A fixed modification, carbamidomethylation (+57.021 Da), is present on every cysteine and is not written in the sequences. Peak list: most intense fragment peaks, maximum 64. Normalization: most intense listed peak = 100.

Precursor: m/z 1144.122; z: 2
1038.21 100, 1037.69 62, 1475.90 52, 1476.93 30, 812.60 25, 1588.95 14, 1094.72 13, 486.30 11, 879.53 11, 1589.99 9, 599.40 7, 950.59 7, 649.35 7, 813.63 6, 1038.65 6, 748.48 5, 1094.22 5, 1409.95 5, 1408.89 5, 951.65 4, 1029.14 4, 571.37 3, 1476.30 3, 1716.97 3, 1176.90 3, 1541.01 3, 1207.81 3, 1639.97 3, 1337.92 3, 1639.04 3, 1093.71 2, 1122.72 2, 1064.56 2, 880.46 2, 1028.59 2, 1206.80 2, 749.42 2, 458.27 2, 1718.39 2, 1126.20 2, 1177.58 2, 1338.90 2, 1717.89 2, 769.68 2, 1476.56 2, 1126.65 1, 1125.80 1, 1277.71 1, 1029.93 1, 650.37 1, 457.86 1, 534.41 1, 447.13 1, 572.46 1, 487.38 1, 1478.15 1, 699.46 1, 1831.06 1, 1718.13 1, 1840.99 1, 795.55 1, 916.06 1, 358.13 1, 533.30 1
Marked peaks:
mz,ion
534.41,y6
649.35,y7
748.48,y8
879.53,y9
950.59,y10
1475.90,y15
1588.95,y16
1716.97,y17
1037.69,y20^2
1094.22,y21^2
458.27,b4
571.37,b5
699.46,b6
812.60,b7
1337.92,b12
1408.89,b13
1639.04,b15
795.55,b7-17
1093.71,b10-18
1094.72,b10-17
1206.80,b11-18
1207.81,b11-17
572.46,b5 iso1
650.37,y7 iso1
749.42,y8 iso1
813.63,b7 iso1
880.46,y9 iso1
951.65,y10 iso1
1338.90,b12 iso1
1409.95,b13 iso1
1589.99,y16 iso1
1639.97,b15 iso1
1717.89,y17 iso1
Sequence: [+43.0058]-GIPFLQIPTTLLAMVDSSVGGK - 0.90
Formula: C103H171N25O31S; Theoretical neutral mass: 2286.2294 Da; Matched intensity: 57%; Cleavages seen: 11 of 21; Protein match: 3-dehydroquinate synthase (aroB, A0A1E7YJ52); Residues: 121-142; Measured neutral mass: 2286.229 Da

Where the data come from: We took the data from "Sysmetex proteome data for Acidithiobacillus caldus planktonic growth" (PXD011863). Species of origin: Acidithiobacillus caldus. Conditions of this sample: material: planktonic cells. Protease for the digest: trypsin. Source instrument: LTQ Orbitrap Elite. Fragment masses are of low resolution, good to about 0.5 m/z.